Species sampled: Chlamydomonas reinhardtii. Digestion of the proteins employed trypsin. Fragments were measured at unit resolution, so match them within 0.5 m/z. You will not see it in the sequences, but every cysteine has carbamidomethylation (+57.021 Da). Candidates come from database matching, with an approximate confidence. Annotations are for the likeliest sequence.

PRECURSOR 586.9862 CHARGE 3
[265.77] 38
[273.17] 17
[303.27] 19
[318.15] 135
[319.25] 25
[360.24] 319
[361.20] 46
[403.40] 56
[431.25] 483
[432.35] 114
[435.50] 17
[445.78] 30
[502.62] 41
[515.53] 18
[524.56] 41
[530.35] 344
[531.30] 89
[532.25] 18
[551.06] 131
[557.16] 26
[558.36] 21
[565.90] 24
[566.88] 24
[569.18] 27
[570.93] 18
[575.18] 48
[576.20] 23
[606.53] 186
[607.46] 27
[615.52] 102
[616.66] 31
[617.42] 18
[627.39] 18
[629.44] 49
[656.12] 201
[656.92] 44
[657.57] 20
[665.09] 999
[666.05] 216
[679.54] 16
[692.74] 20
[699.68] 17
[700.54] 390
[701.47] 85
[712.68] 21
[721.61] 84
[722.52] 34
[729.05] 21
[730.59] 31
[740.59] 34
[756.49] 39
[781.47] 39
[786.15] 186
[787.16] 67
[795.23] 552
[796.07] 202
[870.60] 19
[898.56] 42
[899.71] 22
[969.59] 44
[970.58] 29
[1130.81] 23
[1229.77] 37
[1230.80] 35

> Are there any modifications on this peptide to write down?
None.

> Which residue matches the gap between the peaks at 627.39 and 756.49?
The gap amounts to 129.10; the matching residue is glutamate (E) at residue mass 129.04.

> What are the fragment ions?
[(360.24, "y_3"), (530.35, "y_5"), (265.77, "y_5^2"), (629.44, "y_6"), (730.59, "y_7"), (445.78, "y_8^2"), (566.88, "y_10^2"), (721.61, "y_13^2"), (795.23, "y_14^2"), (318.15, "b_3"), (627.39, "b_6"), (756.49, "b_7"), (565.90, "b_10^2"), (1229.77, "b_11"), (615.52, "b_11^2"), (700.54, "b_13^2"), (729.05, "b_14^2"), (786.15, "y_14-18^2"), (606.53, "b_11-18^2"), (431.25, "y_4 or b_4"), (656.12, "b_12-18^2 or y_12-18^2"), (665.09, "b_12^2 or y_12^2"), (361.20, "y_3 isotope"), (531.30, "y_5 isotope"), (1230.80, "b_11 isotope")]

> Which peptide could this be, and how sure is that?
1. AVFIPVELCTVVAGQR, probability 99%